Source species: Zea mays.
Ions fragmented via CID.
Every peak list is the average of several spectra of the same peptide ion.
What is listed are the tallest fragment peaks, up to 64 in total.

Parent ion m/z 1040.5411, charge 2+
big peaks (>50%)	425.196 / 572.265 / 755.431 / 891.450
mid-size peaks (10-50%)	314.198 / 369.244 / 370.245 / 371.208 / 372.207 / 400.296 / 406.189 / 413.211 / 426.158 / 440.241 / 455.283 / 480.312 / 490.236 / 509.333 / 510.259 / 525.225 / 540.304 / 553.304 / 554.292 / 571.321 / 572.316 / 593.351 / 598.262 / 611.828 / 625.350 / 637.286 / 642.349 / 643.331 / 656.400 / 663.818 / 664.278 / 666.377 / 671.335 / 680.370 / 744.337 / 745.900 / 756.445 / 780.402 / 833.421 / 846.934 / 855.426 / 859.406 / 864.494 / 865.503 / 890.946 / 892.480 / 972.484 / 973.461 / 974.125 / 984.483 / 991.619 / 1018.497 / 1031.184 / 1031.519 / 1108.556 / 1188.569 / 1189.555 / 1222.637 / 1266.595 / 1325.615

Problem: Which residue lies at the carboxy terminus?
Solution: Lysine, K.

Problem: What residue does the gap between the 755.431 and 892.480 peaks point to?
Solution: Taking the difference yields 137.049, in agreement with histidine (H), residue mass 137.059.

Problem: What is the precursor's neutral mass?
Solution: Result 2079.068 Da; calc: (m/z − 1.00728) × 2.

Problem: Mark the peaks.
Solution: 314.198 -> internal LSL | 371.208 -> b3 | 425.196 -> y3 | 426.158 -> internal FYD | 525.225 -> internal VFYD | 553.304 -> b5-H2O | 571.321 -> b5 | 572.265 -> y4 | 666.377 -> b6-H2O | 671.335 -> y5 | 745.900 -> b14-H2O++ | 755.431 -> b7 | 756.445 -> b7 M+1 | 846.934 -> y15-NH3++ | 855.426 -> y15++ | 859.406 -> y7 | 864.494 -> a8 | 890.946 -> y16++ | 892.480 -> b8 | 972.484 -> y8 | 1031.519 -> p-H2O++ | 1108.556 -> b10 | 1188.569 -> y10 | 1189.555 -> y10 M+1 | 1325.615 -> y11

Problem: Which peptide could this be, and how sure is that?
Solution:
#1 LWALSLAHSELSTVFYDK: confident, 99%

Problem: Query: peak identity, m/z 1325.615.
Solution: m/z 1325.615 corresponds to y11, i.e. the last 11 residues (HSELSTVFYDK), charge 1+.